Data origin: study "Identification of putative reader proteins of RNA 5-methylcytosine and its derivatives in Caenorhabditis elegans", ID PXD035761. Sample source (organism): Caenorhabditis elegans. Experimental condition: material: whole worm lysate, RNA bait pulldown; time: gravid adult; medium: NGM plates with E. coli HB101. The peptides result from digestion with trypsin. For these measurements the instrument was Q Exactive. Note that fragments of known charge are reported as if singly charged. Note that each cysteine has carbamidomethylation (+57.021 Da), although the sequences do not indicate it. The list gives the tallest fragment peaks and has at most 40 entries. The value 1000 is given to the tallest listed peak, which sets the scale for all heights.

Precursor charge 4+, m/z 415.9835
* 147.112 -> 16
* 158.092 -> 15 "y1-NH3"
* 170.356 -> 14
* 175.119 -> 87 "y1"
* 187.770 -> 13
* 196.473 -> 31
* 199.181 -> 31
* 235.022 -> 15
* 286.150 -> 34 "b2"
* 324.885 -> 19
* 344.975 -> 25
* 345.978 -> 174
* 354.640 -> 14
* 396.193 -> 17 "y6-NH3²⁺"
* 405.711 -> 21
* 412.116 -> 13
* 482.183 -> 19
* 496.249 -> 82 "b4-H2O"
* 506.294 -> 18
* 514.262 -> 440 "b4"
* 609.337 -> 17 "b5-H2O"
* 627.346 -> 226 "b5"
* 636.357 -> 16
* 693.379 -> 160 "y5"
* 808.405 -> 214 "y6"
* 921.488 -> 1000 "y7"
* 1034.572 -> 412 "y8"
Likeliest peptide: ERIDLLLDRNTFR, 0.99
Monoisotopic mass: 1659.9057 Da
Explained intensity: 86%
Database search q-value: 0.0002
Organism: Caenorhabditis elegans